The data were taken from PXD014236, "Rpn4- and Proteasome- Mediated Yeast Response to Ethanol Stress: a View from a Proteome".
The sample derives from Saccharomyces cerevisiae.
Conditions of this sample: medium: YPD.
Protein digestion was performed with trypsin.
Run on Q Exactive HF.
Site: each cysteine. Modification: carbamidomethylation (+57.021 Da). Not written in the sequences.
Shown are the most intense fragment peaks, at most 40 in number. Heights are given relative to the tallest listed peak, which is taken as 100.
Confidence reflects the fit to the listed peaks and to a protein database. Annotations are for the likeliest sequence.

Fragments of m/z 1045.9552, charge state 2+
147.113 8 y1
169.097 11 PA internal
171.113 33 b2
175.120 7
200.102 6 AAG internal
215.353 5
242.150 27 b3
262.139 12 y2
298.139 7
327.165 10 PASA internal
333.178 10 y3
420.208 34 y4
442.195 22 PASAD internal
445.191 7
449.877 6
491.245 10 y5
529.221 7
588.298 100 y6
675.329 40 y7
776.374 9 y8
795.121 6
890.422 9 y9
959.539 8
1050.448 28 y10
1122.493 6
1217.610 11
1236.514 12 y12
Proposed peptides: {"AVAAGNENQDACNTSPASADK": "99%"}
Mods: only the fixed ones
Molecular formula: C81H131N27O36S
Precursor error: -0.6 ppm
Matched intensity: 85%
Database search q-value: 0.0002
Species: Saccharomyces cerevisiae
Order taken from the database: A1-V2, A4-Q9, D10-A11